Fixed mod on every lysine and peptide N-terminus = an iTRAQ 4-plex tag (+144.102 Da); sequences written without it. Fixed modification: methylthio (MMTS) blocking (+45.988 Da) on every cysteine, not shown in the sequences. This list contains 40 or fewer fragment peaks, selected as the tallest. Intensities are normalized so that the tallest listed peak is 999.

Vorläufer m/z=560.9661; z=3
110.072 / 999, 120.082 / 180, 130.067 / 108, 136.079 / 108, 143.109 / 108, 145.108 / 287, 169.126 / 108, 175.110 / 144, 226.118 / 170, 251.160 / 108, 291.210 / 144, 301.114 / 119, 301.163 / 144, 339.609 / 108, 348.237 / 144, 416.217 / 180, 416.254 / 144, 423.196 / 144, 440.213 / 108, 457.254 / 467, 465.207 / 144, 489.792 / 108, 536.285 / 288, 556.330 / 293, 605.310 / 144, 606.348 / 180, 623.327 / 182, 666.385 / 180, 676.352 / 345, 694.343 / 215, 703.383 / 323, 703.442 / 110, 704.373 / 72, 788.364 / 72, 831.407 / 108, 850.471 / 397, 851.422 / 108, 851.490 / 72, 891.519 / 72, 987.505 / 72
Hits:
1. YIDSAHFFVPQGR 0.90
Modifications: only the fixed ones
Monoisotopic mass: 1679.8542 Da
Share of listed intensity explained: 62%
Backbone bonds with an ion: 7 of 12
Species: Corchorus olitorius
Observed mass: 1679.876 Da
Order not shown by the fragments: Y1-D3, P10-R13
Peak annotations:
110.072 / 999 [imm(H)], 120.082 / 180 [imm(F)], 130.067 / 108 [unknown], 136.079 / 108 [unknown], 143.109 / 108 [unknown], 145.108 / 287 [cleaved tag], 169.126 / 108 [unknown], 175.110 / 144 [unknown], 226.118 / 170 [internal-PQ], 251.160 / 108 [unknown], 291.210 / 144 [unknown], 301.114 / 119 [unknown], 301.163 / 144 [unknown], 339.609 / 108 [unknown], 348.237 / 144 [unknown], 416.217 / 180 [b6^2], 416.254 / 144 [unknown], 423.196 / 144 [unknown], 440.213 / 108 [unknown], 457.254 / 467 [y4], 465.207 / 144 [unknown], 489.792 / 108 [unknown], 536.285 / 288 [b3], 556.330 / 293 [y5], 605.310 / 144 [b4-H2O], 606.348 / 180 [unknown], 623.327 / 182 [b4], 666.385 / 180 [unknown], 676.352 / 345 [b5-H2O], 694.343 / 215 [b5], 703.383 / 323 [y6], 703.442 / 110 [unknown], 704.373 / 72 [unknown], 788.364 / 72 [unknown], 831.407 / 108 [b6], 850.471 / 397 [y7], 851.422 / 108 [unknown], 851.490 / 72 [unknown], 891.519 / 72 [unknown], 987.505 / 72 [y8]

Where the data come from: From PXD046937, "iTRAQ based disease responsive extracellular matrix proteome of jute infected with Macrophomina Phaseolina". The sample derives from Corchorus olitorius. Sample conditions: run type: fraction series; material: seedling extracellular matrix; extract: CaCl2-extracted cell wall proteins; itraq mix: uninfected control (114), Macrophomina phaseolina infected 24 h (115), 48 h (116), 96 h (117); fraction: SCX fraction 4. Digestion protease: trypsin. Instrument: TripleTOF 6600.